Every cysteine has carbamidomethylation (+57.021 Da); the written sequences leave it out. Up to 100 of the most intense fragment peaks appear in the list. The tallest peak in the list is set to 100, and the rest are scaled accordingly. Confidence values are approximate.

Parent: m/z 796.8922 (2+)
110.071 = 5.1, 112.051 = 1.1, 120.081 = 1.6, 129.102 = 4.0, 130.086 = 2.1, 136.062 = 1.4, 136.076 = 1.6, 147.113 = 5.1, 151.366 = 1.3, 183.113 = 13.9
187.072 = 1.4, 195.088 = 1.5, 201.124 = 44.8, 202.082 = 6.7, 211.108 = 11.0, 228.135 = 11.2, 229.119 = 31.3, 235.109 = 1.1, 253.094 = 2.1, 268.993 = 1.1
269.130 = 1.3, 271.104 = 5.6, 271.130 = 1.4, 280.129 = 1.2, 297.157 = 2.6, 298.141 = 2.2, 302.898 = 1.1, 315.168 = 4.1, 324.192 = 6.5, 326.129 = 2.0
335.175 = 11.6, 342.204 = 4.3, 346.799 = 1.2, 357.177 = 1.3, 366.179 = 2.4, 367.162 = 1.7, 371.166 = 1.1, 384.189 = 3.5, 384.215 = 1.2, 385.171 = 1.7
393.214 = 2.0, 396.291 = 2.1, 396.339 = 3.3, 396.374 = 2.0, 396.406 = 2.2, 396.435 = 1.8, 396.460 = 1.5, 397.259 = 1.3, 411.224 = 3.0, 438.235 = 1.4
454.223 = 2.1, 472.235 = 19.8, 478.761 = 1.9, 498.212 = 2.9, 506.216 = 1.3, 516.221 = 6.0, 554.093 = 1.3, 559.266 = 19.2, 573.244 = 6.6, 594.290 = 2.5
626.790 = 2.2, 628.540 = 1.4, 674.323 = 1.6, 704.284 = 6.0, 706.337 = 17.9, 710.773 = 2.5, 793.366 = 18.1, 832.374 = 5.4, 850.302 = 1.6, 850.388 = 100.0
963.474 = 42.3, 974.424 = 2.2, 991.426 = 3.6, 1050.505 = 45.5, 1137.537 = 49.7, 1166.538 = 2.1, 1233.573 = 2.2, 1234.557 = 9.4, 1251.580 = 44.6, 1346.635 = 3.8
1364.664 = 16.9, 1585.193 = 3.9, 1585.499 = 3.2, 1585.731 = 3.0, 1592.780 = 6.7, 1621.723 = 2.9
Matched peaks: y1 = 147.113, y3 = 335.175, y4 = 472.235, y5 = 559.266, y6 = 706.337, y7 = 793.366, y8 = 850.388, y9 = 963.474, y10 = 1050.505, y11 = 1137.537, y12 = 1251.580, y13 = 1364.664, b2 = 229.119, b3 = 342.204, y1-H2O = 129.102, y1-NH3 = 130.086, y4-H2O = 454.223, y8-H2O = 832.374, y12-H2O = 1233.573, y12-NH3 = 1234.557, y13-NH3(2+) = 674.323, b2-H2O = 211.108, b3-H2O = 324.192, b4-H2O = 438.235, a2 = 201.124, parent = 1592.780, int(HG) = 195.088, int(NS) = 202.082, int(LN) = 228.135, int(SF) = 235.109, int(LNS-H2O) = 297.157, int(LNS) = 315.168, int(HGM) = 326.129, H immonium = 110.071, F immonium = 120.081
Likeliest peptide: EVLNSSIGSFSHGMK, probability 99%
Modifications: none
Calculated monoisotopic mass: 1591.7664 Da
Precursor mass error: +2.1 ppm
Intensity explained: 81%
Precursor neutral mass: 1591.770 Da
Cleavage: one end was not made by the enzyme

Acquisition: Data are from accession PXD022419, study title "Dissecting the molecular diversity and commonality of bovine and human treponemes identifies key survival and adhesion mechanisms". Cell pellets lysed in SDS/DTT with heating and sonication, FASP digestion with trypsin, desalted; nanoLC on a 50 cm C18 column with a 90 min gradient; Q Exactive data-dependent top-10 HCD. Conditions of this sample: organism: Treponema phagedenis; material: cell pellet. Proteolysis was carried out with trypsin. The experiment used Q Exactive as its mass spectrometer.